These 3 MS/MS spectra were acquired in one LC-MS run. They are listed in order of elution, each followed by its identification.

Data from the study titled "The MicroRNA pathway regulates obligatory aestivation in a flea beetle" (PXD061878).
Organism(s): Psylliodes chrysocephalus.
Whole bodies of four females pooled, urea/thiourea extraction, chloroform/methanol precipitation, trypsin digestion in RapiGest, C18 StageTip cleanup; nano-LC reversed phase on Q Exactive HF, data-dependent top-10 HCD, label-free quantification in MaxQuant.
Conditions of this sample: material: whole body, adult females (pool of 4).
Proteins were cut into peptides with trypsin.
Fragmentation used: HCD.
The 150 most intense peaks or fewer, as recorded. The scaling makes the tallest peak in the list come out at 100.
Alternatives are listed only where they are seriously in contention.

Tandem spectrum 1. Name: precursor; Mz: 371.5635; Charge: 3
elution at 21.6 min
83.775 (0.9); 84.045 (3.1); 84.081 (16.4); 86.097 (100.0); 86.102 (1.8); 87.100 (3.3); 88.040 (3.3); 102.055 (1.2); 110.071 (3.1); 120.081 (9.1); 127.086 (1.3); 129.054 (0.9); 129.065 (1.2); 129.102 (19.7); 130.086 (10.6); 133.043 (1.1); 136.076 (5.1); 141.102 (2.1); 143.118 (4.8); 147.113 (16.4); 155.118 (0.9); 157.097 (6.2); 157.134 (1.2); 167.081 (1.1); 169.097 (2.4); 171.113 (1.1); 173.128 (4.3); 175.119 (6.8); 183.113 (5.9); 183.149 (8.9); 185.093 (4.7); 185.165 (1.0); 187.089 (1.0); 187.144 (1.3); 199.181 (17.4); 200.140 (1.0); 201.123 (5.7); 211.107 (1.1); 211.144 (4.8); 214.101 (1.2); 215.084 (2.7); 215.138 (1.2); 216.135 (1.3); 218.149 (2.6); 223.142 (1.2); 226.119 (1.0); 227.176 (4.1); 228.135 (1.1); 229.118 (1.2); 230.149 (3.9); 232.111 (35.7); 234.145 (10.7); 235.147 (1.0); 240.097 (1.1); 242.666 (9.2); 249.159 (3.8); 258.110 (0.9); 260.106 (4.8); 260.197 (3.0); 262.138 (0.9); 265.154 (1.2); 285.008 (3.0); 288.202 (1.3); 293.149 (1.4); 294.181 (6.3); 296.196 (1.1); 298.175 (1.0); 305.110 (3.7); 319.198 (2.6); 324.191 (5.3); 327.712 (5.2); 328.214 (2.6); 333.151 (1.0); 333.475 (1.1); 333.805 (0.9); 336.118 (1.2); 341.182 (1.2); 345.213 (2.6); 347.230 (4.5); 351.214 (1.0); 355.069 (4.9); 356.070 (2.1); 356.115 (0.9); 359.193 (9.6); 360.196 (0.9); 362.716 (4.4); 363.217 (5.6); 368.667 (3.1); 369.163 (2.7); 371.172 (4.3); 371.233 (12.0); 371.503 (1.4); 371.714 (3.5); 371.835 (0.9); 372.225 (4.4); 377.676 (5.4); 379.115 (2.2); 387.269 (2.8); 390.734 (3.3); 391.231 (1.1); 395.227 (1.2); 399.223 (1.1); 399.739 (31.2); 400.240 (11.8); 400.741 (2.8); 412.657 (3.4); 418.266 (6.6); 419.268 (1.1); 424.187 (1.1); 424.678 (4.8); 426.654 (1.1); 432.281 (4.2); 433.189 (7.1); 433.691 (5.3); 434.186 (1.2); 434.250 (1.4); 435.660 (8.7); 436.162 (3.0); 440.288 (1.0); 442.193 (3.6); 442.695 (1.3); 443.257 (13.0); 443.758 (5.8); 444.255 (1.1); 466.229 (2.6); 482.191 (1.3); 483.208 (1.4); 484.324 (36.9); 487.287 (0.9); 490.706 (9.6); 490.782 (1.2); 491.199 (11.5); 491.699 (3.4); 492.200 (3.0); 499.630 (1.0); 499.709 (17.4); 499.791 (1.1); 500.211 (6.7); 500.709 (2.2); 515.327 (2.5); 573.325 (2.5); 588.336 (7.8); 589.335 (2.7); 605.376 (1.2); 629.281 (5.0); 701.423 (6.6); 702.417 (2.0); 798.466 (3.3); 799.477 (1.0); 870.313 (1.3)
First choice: LLSPITKPDK as its M+1 isotope, probability 0.99
Elemental formula: C51H90N12O15; Matched intensity: 40%; Protein match: Fumarylacetoacetase-like C-terminal domain-containing protein (PSYICH_LOCUS242, A0A9P0CI36); Species: Psylliodes chrysocephalus
Assigned peaks: immonium L/I 86.097, y7++ 399.739, y1-H2O 129.102, a2 199.181, immonium K-NH3 84.081, y1 147.113, y8++ 443.257, y7++ 13C 400.240, y1-NH3 130.086, y3 359.193, y5 588.336, y6 701.423, y8++ 13C 443.758, b2 227.176, y7 798.466, immonium D 88.040, y7-H2O++ 390.734, immonium L/I 13C 87.100, y7++ 13C2 400.741, y5 13C 589.335, y8-H2O++ 434.250, y3-H2O 341.182, internal SPIT 399.223, b3-H2O 296.196, y8++ 13C2 444.255, y6++ 351.214, internal PITK 440.288, y7 13C 799.477, internal LSP 298.175, y4 487.287, y3 13C 360.196, y2 262.138

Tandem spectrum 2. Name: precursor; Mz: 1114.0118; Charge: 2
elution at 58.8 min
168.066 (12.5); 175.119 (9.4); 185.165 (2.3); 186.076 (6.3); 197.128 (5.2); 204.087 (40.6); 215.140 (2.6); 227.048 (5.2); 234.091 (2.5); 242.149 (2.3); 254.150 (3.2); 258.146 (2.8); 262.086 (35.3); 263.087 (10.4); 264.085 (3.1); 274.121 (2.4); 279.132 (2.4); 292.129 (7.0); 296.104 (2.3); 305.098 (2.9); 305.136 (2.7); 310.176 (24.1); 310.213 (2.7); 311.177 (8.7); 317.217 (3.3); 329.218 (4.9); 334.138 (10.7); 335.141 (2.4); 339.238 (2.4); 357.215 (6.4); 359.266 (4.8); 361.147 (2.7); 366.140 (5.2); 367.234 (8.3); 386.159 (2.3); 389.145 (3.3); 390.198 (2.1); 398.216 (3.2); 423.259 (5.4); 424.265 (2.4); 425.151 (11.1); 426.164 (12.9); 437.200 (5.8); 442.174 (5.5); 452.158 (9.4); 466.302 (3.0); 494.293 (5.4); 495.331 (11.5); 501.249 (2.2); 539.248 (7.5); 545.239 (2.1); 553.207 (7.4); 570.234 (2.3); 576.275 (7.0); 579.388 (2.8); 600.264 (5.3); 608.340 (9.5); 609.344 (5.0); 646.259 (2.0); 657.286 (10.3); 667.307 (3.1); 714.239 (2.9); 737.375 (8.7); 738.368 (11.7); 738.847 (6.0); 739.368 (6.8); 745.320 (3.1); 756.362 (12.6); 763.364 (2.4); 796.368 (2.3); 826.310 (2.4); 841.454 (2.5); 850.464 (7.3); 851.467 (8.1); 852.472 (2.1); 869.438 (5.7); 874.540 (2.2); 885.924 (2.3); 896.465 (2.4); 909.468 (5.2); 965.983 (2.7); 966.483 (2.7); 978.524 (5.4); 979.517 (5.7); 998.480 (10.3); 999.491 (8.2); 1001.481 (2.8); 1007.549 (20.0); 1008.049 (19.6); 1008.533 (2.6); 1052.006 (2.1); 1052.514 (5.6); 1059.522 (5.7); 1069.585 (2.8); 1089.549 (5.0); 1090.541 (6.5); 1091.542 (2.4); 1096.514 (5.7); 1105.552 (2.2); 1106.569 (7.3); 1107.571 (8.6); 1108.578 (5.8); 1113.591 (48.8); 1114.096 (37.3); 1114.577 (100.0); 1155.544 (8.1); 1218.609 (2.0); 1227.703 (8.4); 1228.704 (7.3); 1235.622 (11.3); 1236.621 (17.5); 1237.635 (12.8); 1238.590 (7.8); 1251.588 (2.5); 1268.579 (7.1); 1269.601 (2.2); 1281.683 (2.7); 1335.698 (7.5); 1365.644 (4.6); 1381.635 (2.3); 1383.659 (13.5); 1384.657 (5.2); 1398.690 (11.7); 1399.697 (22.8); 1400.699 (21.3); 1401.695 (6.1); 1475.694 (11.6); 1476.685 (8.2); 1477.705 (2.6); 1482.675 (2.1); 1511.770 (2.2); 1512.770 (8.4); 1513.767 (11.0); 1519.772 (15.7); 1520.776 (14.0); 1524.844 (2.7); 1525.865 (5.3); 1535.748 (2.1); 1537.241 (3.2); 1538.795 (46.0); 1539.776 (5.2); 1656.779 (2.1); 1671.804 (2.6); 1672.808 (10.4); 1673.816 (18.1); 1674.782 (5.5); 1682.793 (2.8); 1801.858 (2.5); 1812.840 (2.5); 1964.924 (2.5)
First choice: TC[Carbamidomethyl]YQC[Carbamidomethyl]LYEQQLENAIYK as its M+3 isotope, probability 0.99
Elemental formula: C97H146N24O32S2; Matched intensity: 30%; Protein match: Uncharacterized protein (PSYICH_LOCUS1203, A0A9P0CDQ3); Species: Psylliodes chrysocephalus
Assigned peaks: b2 262.086, y2 310.176, y11 13C 1399.697, y11 13C2 1400.699, y13 13C2 1673.816, y10 13C 1236.621, y10 13C2 1237.635, y11 1398.690, y10 1235.622, b3 425.151, y12 13C2 1513.767, y13 13C 1672.808, b2 13C 263.087, y5 608.340, internal C[Carbamidomethyl]YQ 452.158, y6 737.375, y2 13C 311.177, y9 13C 1107.571, y12 13C 1512.770, y7 13C 851.467, b4 553.207, y9 1106.569, y7 850.464, y11 13C3 1401.695, y9 13C2 1108.578, y8 978.524, y4 494.293, y3 423.259, y5 13C 609.344, y9-NH3 1089.549, y13 1671.804, a2 234.091, b6 826.310, y3 13C 424.265, y12 1511.770, y7 13C2 852.472, y10-NH3 1218.609

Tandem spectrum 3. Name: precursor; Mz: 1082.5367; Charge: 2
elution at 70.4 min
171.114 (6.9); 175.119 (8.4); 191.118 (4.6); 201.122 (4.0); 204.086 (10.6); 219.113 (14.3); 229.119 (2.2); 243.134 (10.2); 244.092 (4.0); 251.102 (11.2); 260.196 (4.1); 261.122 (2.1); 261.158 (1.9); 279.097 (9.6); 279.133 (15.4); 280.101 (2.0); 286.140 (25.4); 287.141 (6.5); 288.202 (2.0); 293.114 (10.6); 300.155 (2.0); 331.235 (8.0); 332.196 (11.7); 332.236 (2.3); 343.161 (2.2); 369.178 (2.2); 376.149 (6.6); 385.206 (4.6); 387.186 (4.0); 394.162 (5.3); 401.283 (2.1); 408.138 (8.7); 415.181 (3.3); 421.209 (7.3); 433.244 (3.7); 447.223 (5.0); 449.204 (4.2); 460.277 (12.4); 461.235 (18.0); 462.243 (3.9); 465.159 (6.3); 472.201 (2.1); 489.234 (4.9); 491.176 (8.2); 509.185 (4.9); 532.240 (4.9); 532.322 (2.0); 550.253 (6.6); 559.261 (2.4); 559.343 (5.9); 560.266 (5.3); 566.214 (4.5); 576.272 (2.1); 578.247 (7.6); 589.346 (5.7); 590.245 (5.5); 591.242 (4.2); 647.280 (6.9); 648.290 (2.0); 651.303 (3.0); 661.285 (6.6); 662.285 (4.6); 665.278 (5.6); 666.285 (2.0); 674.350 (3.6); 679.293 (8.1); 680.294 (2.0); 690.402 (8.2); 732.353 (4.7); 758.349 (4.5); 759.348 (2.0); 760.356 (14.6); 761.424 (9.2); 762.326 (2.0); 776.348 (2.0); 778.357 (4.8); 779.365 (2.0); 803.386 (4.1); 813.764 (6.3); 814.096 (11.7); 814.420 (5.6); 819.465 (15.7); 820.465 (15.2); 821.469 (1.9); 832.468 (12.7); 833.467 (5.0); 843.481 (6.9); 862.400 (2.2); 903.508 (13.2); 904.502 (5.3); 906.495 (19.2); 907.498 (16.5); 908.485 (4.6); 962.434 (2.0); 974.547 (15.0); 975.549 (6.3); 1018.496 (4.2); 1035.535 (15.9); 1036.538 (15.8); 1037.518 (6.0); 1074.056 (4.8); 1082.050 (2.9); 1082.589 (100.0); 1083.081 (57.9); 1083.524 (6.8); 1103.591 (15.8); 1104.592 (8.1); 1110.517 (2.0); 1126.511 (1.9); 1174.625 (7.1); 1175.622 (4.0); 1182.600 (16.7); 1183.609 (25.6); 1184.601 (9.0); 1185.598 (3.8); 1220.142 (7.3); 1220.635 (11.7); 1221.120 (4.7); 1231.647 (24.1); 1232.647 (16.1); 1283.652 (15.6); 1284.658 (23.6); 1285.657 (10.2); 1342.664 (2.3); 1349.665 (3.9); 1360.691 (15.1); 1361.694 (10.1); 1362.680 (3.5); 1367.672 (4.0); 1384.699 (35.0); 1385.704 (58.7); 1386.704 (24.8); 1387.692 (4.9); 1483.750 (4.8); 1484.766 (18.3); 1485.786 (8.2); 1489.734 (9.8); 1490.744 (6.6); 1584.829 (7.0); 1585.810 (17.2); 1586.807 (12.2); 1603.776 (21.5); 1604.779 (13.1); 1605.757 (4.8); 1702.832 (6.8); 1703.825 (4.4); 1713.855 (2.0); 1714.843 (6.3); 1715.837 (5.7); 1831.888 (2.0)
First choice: AFIEVNEEGAEAAAATGMLIR as its M+1 isotope, probability 0.90
Elemental formula: C93H151N25O32S; Matched intensity: 23%; Protein match: Serpin domain-containing protein (PSYICH_LOCUS9422, A0A9P0D215); Species: Psylliodes chrysocephalus
Assigned peaks: y13 1231.647, y16 1603.776, b4 461.235, y13 13C 1232.647, y11 1103.591, y14 1360.691, y10 974.547, b2 219.113, y9 903.508, y16 13C 1604.779, y8 832.468, b3 332.196, y14 13C 1361.694, y15 1489.734, y1 175.119, y6 690.402, y11 13C 1104.592, y12 1174.625, y17 1702.832, y15 13C 1490.744, y10 13C 975.549, y20-H2O++ 1037.518, y5 589.346, y8 13C 833.467, a2 191.118, y17 13C 1703.825, b7 803.386, y12 13C 1175.622, a4 433.244, b6 674.350, internal EVN 343.161, internal EVNE 472.201, y3 401.283, y18 1831.888, y2 288.202, y4 532.322